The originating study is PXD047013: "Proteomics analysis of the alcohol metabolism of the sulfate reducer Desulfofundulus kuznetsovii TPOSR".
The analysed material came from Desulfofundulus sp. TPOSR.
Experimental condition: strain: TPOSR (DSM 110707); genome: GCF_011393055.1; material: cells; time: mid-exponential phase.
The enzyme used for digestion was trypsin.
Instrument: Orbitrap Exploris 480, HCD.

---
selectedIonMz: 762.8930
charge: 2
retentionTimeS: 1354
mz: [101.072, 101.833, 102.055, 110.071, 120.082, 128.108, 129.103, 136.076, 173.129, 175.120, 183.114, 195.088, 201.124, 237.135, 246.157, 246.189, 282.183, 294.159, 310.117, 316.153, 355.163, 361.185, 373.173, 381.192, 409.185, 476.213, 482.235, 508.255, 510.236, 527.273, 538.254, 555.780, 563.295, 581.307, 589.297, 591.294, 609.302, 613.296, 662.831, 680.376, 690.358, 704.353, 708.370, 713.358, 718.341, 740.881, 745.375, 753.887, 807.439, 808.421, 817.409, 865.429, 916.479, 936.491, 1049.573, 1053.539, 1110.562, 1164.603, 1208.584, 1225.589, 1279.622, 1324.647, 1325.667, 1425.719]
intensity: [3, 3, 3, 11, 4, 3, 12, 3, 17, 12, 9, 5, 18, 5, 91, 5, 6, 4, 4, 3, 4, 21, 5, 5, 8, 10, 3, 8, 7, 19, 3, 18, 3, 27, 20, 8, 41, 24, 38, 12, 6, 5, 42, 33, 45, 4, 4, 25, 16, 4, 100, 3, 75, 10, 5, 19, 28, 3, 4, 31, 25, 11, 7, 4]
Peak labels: 817.41 is y7, 246.16 is y2, 916.48 is y8, 718.34 is y6, 708.37 is b7, 609.30 is b6, 662.83 is y12²⁺, 713.36 is y13²⁺, 1225.59 is y11, 1110.56 is y10, 581.31 is a6, 753.89 is precursor-H2O²⁺, 1279.62 is b12, 613.30 is y11²⁺, 361.19 is y3, 589.30 is y5, 527.27 is y9²⁺, 1053.54 is y9, 555.78 is y10²⁺, 201.12 is b2, 173.13 is a2, 807.44 is b8, 680.38 is a7, 175.12 is y1, 110.07 is Imm-H, 1324.65 is y12, 936.49 is b9, 476.21 is y4, 183.11 is b2-H2O, 591.29 is b6-H2O, 409.19 is VDGH internal, 282.18 is b3-H2O, 690.36 is b7-H2O, 1049.57 is b10, 237.14 is HV internal, 704.35 is y13-H2O²⁺, 195.09 is GH internal, 373.17 is TVDG internal, 310.12 is DGH internal, 294.16 is GHV internal, 1425.72 is y13, 1164.60 is b11, 102.06 is Imm-E, 316.15 is TVD internal
Putative peptide: VTVDGHVVEIN[+0.9840]DAR (near certain)
Formula: C64H105N19O24
Calculated mass: 1523.7580 Da
Mass error: +8.8 ppm
Share of listed intensity explained: 91%
Bond coverage: 13 of 13
From protein: NAD(P)-dependent iron-only hydrogenase catalytic subunit (SAMN02745219_02958, A0A1M6KRP4)
Protein positions: 10-23
Precursor neutral mass: 1523.771 Da